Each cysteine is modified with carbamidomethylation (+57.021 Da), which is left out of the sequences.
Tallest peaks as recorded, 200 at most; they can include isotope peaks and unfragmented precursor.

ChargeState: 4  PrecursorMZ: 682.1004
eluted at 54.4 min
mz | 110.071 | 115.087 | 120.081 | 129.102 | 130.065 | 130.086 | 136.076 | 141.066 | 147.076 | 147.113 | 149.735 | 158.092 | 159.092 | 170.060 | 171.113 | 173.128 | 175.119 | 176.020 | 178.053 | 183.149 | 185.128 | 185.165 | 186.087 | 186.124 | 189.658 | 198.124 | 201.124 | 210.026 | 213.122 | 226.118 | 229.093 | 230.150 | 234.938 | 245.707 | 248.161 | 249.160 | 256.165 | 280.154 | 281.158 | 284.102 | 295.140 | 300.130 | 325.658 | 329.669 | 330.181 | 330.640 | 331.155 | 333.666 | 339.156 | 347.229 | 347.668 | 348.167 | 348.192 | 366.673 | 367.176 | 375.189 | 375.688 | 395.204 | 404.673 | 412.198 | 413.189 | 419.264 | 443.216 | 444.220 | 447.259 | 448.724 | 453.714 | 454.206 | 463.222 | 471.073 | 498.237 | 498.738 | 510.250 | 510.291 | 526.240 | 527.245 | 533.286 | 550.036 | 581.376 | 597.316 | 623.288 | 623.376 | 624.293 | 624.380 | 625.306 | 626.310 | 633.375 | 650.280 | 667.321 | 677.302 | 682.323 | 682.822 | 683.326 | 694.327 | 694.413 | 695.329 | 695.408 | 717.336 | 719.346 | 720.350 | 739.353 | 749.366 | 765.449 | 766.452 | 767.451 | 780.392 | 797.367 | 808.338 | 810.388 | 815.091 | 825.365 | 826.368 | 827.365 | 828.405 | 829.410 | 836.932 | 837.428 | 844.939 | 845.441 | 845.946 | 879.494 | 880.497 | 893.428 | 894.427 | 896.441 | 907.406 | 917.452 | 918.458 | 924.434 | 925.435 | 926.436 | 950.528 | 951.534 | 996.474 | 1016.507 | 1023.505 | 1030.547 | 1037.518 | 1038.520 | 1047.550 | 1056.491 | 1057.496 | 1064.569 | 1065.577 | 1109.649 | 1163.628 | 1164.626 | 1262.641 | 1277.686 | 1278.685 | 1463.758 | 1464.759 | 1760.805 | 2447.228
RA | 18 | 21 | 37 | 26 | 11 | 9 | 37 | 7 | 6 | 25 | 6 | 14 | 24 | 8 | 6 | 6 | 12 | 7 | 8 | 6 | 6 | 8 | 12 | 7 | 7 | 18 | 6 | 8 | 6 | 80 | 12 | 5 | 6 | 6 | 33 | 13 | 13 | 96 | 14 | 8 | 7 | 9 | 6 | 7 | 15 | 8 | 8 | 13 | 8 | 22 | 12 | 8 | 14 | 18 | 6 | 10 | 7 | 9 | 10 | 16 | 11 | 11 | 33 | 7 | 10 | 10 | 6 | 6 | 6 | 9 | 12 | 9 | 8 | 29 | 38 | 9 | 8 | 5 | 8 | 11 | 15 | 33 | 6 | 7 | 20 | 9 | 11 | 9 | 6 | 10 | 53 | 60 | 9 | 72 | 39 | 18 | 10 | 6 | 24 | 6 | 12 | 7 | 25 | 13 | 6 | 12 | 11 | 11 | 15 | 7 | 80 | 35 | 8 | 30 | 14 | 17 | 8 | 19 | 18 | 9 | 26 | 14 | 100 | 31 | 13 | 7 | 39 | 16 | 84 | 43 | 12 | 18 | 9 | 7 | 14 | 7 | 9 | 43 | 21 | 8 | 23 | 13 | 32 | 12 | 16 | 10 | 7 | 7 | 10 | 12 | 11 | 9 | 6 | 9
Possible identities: {"GSIHNNAMVLPQWNVNANAALYVTK": "99%"}
Monoisotopic mass: 2724.3806 Da; Neutral mass: 2724.372 Da
Peak assignments:
110.071: imm(H)
129.102: y1-H2O
130.086: y1-NH3
136.076: imm(Y)
147.113: y1
158.092: internal-NA-CO
159.092: imm(W)
173.128: internal-SI-CO
185.128: internal-AL
186.087: internal-NA
198.124: internal-PQ-CO
201.124: internal-SI
226.118: internal-PQ
229.093: internal-NN
230.150: a3
248.161: y2
256.165: internal-AAL
300.130: internal-NNA
339.156: b7-NH3^2
347.229: y3
347.668: b7^2
348.167: b7^2 M+1
348.192: internal-ALY
395.204: b4
404.673: b8-NH3^2
412.198: internal-PQW
413.189: b8^2
447.259: internal-ALYV
453.714: b9-H2O^2
454.206: b9-NH3^2
510.291: y4
526.240: internal-PQWN
527.245: internal-PQWN M+1
623.288: b6
623.376: y5
624.293: b6 M+1
624.380: y5 M+1
625.306: internal-PQWNV
626.310: internal-PQWNV M+1
677.302: b7-NH3
694.327: b7
694.413: y6
695.329: b7 M+1
739.353: internal-PQWNVN
765.449: y7
766.452: y7 M+1
767.451: y7 M+2
797.367: a8
808.338: b8-NH3
825.365: b8
826.368: b8 M+1
827.365: b8 M+2
844.939: y15^2
845.441: y15^2 M+1
845.946: y15^2 M+2
879.494: y8
880.497: y8 M+1
896.441: a9
907.406: b9-NH3
924.434: b9
925.435: b9 M+1
926.436: b9 M+2
950.528: y9
951.534: y9 M+1
1037.518: b10
1038.520: b10 M+1
1047.550: y10-NH3
1064.569: y10
1065.577: y10 M+1
1262.641: b12
1277.686: y12
1278.685: y12 M+1
1463.758: y13
1464.759: y13 M+1

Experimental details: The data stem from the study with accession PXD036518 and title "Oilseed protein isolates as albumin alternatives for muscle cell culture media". The proteins had been digested by trypsin. The spectra come from Orbitrap Exploris 480, and fragmentation was by HCD.